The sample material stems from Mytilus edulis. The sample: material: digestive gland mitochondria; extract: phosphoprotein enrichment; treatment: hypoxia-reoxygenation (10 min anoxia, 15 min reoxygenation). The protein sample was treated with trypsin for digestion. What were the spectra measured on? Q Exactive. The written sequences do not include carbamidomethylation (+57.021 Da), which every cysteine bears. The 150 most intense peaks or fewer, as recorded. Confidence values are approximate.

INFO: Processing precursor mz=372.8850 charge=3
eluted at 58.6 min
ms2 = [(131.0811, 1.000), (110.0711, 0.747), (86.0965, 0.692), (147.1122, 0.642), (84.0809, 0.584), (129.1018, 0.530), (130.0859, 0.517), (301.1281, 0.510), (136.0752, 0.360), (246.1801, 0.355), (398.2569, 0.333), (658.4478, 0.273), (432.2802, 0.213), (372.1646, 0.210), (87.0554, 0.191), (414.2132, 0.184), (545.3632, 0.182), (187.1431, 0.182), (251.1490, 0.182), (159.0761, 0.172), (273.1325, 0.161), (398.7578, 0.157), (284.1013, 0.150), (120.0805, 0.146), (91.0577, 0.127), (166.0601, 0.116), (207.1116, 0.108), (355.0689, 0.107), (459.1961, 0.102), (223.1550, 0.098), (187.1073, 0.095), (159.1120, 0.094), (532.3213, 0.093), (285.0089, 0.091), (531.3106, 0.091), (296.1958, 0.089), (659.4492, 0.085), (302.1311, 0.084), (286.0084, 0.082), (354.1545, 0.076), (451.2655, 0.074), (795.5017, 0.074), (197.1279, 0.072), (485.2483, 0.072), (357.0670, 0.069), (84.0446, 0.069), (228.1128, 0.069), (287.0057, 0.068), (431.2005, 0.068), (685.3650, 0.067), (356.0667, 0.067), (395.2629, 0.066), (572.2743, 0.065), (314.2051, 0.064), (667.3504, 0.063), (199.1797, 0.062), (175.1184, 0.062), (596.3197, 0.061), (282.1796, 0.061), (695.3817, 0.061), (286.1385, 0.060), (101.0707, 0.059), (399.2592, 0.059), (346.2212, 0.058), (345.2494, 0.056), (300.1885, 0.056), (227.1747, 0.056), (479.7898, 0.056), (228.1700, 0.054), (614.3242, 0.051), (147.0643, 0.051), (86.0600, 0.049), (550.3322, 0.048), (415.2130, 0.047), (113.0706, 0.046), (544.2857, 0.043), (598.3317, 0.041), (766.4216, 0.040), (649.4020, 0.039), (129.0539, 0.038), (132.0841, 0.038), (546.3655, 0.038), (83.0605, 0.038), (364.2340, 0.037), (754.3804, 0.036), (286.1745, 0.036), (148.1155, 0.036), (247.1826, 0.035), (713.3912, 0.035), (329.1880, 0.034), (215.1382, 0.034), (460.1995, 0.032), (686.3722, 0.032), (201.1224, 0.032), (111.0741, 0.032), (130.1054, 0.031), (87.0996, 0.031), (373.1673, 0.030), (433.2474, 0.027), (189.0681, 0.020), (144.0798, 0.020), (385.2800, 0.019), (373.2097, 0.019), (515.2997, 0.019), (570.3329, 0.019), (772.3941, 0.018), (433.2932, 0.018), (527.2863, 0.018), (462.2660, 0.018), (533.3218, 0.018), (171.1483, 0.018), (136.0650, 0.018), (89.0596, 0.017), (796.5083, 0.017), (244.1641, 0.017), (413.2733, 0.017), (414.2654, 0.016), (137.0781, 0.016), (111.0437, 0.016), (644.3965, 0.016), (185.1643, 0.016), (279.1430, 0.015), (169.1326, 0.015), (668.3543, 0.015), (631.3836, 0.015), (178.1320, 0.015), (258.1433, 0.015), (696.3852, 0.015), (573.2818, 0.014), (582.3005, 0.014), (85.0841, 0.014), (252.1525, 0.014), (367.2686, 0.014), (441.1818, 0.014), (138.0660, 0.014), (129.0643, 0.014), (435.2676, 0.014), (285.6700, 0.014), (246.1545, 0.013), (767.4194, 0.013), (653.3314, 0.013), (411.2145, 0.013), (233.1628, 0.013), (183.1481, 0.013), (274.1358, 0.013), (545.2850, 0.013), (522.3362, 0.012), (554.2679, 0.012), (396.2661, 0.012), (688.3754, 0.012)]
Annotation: 147.1122 = y1, 246.1801 = y2, 345.2494 = y3, 432.2802 = y4, 545.3632 = y5, 658.4478 = y6, 795.5017 = y7, 398.2569 = y7^2, 479.7898 = y8^2, 159.0761 = b2, 459.1961 = b4, 572.2743 = b5, 685.3650 = b6, 772.3941 = b7, 129.1018 = y1-H2O, 130.0859 = y1-NH3, 228.1700 = y2-H2O, 414.2654 = y4-H2O, 441.1818 = b4-H2O, 554.2679 = b5-H2O, 667.3504 = b6-H2O, 754.3804 = b7-H2O, 131.0811 = a2, 431.2005 = a4, 544.2857 = a5, 159.1120 = SV-CO internal, 187.1073 = SV internal, 199.1797 = LL-CO internal, 201.1224 = LS internal, 223.1550 = HL-CO internal, 227.1747 = LL internal, 251.1490 = HL internal, 273.1325 = YH-CO internal, 282.1796 = LSV-H2O internal, 286.1745 = SVV internal, 296.1958 = LLS-H2O internal, 300.1885 = LSV internal, 301.1281 = YH internal, 314.2051 = LLS internal, 364.2340 = HLL internal, 372.1646 = AYH internal, 399.2592 = LSVV internal, 413.2733 = LLSV internal, 414.2132 = YHL internal, 451.2655 = HLLS internal, 485.2483 = AYHL internal, 84.0809 = Imm-K-NH3, 86.0965 = Imm-L/I, 110.0711 = Imm-H, 136.0752 = Imm-Y, 85.0841 = Imm-K-NH3 isotope, 87.0996 = Imm-L/I isotope, 111.0741 = Imm-H isotope, 130.1054 = y1-H2O isotope, 132.0841 = a2 isotope, 137.0781 = Imm-Y isotope, 148.1155 = y1 isotope, 247.1826 = y2 isotope, 252.1525 = HL internal isotope, 274.1358 = YH-CO internal isotope, 302.1311 = YH internal isotope, 373.1673 = AYH internal isotope, 398.7578 = y7^2 isotope, 415.2130 = YHL internal isotope, 460.1995 = b4 isotope, 545.2850 = a5 isotope, 546.3655 = y5 isotope, 573.2818 = b5 isotope, 659.4492 = y6 isotope, 668.3543 = b6-H2O isotope, 686.3722 = b6 isotope, 796.5083 = y7 isotope
Matches:
- SAYHLLSVVK - very high
Modifications: none; Formula: C52H85N13O14; Backbone bonds with an ion: 8 of 9; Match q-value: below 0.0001; Source protein: Dolichyl-diphosphooligosaccharide--protein glycosyltransferase subunit 2 (MEDL_56107, A0A8S3UP20); Residues: 247-256; Organism: Mytilus edulis; Residues whose order the peaks leave open: S1-A2